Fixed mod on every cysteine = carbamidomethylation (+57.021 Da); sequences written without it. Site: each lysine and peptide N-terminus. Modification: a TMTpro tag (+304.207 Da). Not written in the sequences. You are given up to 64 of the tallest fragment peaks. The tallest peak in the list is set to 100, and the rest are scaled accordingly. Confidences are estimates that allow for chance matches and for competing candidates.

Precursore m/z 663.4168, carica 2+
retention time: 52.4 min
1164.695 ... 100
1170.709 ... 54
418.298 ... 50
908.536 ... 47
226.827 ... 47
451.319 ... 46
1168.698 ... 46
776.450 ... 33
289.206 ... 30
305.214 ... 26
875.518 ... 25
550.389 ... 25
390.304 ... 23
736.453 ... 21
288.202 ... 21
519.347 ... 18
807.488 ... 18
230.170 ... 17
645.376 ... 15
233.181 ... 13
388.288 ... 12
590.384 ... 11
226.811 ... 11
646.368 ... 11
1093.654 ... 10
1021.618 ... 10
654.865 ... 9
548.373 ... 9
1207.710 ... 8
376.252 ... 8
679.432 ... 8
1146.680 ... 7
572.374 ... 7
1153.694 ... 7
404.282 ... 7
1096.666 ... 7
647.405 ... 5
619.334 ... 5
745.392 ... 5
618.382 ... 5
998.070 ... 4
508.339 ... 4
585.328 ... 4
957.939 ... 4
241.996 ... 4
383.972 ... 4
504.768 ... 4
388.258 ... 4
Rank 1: ITAGEVK
Chance of being right: 95%
Monoisotopic mass: 1324.8211 Da
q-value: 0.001
Measured neutral mass: 1324.819 Da
Order not shown by the fragments: none
Annotation: 305.214 = cleaved tag; 390.304 = a1; 418.298 = b1; 451.319 = y1; 519.347 = b2; 550.389 = y2; 572.374 = b3-H2O; 590.384 = b3; 647.405 = b4; 679.432 = y3; 736.453 = y4; 776.450 = b5; 807.488 = y5; 875.518 = b6; 908.536 = y6

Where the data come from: The protease here was trypsin. Note that the instrument was Orbitrap Fusion Lumos.